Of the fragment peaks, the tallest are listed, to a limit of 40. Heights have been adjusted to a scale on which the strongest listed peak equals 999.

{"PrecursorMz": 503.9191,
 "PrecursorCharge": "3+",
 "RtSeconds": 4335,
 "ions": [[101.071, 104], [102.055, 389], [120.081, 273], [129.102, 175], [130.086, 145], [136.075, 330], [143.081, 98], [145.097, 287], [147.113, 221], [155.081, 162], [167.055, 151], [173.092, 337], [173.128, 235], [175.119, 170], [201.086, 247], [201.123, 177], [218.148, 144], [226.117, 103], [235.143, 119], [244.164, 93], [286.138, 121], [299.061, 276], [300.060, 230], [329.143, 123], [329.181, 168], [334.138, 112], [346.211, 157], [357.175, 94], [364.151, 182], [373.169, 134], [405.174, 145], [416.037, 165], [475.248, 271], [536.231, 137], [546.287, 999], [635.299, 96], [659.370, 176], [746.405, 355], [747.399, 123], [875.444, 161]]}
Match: ATAEYVESLAEQAK
Conf.: 99%
Mods: none | Formula: C65H104N16O25 | Precursor mass error: -0.3 ppm | Intensity explained: 71% | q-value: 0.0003 | Precursor neutral mass: 1508.735 Da
Peaks accounted for: immonium Q 101.07; immonium E 102.06; y1-H2O 129.10; y1-NH3 130.09; immonium Y 136.08; a2 145.10; y1 147.11; b2-H2O 155.08; b2 173.09; internal AE 201.09; y2-NH3 201.12; y2 218.15; b3-H2O 226.12; internal AEQ 329.14; y3-NH3 329.18; y3 346.21; internal AEY 364.15; b4 373.17; y4 475.25; b5 536.23; y5 546.29; b6 635.30; y6 659.37; y7 746.41; y8 875.44

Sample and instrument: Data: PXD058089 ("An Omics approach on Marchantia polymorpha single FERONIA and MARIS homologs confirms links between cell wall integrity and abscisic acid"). Species of origin: Marchantia polymorpha. Recorded for this sample: run type: fraction series; material: thallus with rhizoids; pooled conditions: Tak-1, Tak-2, Mpfer-1, Mpmri-1; extract: strong cation exchange fractionation; fraction: SCX fraction 5. Protease used: trypsin. Instrument: Q Exactive Plus (fragmentation by HCD).